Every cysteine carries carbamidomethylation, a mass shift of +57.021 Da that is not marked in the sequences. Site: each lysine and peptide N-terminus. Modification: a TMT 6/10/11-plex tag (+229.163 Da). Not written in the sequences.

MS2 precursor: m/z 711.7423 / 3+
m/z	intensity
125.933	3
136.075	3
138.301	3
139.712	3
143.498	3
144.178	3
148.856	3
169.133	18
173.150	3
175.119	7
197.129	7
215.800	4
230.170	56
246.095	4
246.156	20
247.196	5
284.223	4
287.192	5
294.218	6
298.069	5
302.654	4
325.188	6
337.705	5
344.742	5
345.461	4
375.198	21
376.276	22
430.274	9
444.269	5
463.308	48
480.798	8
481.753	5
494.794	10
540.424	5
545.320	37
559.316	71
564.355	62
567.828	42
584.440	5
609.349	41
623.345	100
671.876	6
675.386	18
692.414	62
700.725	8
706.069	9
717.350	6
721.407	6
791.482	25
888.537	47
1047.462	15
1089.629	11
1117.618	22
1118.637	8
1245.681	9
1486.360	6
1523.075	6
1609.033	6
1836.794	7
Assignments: {"376.276": "y_1 +K", "463.308": "y_2 +S", "564.355": "y_3 +T", "692.414": "y_4 +Q", "791.482": "y_5 +V", "888.537": "y_6 +P", "294.218": "b_1++ +K", "444.269": "b_4++ +EGN", "494.794": "b_5++ +T", "1117.618": "b_6 +E", "559.316": "b_6++", "1245.681": "b_7 +Q", "623.345": "b_7++", "671.876": "b_8++ +P", "721.407": "b_9++ +V", "675.386": "y_4-NH3", "337.705": "y_4-H2O++", "1089.629": "a_6", "706.069": "prec-NH3+++", "169.133": "int. PV-CO", "197.129": "int. PV", "325.188": "int. QPV", "230.170": "intact tag"}
Peptide: KEGNTEQPVQTSK, probability 99%
Chemical formula: C83[13C]12H160N21[15N]3O30
Calculated monoisotopic mass: 2132.2046 Da
Explained intensity: 66%
Bond coverage: 10 of 12
From protein: REST corepressor 3 (RCOR3, Q9P2K3)
Precursor neutral mass: 2132.205 Da
Order not fixed by the main ion series: E2-N4

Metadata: The material is from Homo sapiens. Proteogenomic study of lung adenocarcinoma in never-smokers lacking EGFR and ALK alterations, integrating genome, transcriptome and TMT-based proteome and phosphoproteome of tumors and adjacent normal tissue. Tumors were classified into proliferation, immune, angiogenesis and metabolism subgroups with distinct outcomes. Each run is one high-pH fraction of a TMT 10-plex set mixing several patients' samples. Experimental condition: material: lung tissue; clinical group: never-smoker lung adenocarcinoma without EGFR or ALK alteration; extract: tryptic peptides, high-pH reversed-phase fraction, global proteome; fraction: 16. Digest: trypsin. Fragmentation by HCD; spectra measured on Q Exactive.